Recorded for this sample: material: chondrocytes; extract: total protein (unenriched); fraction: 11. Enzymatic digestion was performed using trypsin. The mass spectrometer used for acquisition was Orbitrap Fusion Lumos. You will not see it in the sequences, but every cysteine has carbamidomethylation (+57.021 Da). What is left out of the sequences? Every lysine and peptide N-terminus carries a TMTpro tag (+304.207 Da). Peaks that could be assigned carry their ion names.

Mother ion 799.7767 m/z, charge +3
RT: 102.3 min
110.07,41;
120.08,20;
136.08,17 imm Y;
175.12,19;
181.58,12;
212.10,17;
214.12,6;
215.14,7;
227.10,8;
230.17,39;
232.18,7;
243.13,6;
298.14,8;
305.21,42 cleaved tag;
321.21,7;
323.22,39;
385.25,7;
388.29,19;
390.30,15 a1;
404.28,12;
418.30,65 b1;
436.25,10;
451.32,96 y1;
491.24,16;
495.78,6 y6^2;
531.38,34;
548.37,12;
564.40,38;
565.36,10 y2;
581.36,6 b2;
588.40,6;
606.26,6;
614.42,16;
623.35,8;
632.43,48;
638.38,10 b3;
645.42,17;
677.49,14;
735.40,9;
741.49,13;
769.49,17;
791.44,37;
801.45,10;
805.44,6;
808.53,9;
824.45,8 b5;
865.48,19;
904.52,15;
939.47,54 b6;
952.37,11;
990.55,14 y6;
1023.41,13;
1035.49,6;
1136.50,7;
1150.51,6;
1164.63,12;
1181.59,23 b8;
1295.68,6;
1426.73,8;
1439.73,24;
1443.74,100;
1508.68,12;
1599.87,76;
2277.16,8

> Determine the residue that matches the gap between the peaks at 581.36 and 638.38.
Gap: 57.02 | Match: glycine (G) | Residue mass: 57.02

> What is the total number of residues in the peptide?
The peptide is 16 residues long.

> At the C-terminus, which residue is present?
K, that is, lysine.

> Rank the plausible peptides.
IYGADDIELLPEAQNK
Confidence: confident

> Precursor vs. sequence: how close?
Expected m/z 799.7768; deviation -0.1 ppm.